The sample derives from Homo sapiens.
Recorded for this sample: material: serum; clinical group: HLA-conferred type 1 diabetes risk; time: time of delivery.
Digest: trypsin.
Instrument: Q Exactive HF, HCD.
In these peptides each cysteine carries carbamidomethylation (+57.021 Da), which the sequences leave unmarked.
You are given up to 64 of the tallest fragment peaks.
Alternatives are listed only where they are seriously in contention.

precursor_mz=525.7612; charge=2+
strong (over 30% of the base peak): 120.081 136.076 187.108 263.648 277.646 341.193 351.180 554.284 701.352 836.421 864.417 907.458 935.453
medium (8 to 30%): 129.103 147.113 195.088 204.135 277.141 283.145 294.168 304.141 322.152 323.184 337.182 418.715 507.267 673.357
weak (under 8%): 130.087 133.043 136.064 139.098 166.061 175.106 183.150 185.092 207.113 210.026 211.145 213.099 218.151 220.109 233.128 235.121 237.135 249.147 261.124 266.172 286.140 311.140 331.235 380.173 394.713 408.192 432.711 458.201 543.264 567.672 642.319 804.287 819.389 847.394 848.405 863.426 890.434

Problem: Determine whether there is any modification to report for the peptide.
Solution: None to report.

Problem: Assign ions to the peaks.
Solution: 187.108 (y2), 294.168 (b2), 554.284 (b4), 277.646 (b4^2), 701.352 (b5), 351.180 (b5^2), 864.417 (b6), 432.711 (b6^2), 935.453 (b7), 277.141 (b2-NH3), 847.394 (b6-NH3), 266.172 (a2), 673.357 (a5), 836.421 (a6), 907.458 (a7), 233.128 (PY-CO internal), 235.121 (HP internal), 261.124 (PY internal), 283.145 (YF-CO internal), 311.140 (YF internal), 408.192 (PYF internal), 120.081 (Imm-F), 136.076 (Imm-Y), 848.405 (b6-NH3 isotope)

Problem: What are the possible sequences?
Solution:
* RHPYFYAP - 95%

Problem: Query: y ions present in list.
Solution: y2.

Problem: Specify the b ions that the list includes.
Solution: b2, b4, b5, b6 and b7.

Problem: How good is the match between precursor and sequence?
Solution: Error in ppm: -0.4 (calculated m/z 525.7614).

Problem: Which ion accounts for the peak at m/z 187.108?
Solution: The signal at m/z 187.108 corresponds to y2, namely the last 2 residues (AP), charge 1+.